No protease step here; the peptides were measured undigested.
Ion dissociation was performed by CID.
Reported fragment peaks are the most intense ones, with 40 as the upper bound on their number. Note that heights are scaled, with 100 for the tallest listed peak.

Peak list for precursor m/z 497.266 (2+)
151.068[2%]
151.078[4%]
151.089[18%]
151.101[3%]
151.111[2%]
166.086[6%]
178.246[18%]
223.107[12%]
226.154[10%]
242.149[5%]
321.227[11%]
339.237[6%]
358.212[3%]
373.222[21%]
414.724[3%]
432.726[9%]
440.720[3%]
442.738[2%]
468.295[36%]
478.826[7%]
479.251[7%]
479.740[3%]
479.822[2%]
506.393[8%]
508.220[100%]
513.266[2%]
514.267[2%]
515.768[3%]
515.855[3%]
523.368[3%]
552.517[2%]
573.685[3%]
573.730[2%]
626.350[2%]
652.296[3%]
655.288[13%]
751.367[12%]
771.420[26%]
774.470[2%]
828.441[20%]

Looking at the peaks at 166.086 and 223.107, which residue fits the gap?
Peak-to-peak difference 57.021; matches glycine (G), residue mass 57.021.

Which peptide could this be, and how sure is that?
KPLFPGMGF (near certain, 99%)

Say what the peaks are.
508.22  y5
468.30  b4-H2O
771.42  b7
828.44  b8
655.29  y6
223.11  y2
321.23  b3-H2O
226.15  b2
166.09  y1
339.24  b3
414.72  b8(2+)
358.21  int. PLF

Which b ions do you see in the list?
b2, b3, b7 and b8.

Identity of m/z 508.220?
m/z 508.220 is y5: the last 5 residues (PGMGF), charge 1+.

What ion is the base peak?
For m/z 508.220, the assignment is y5: the last 5 residues (PGMGF), charge 1+.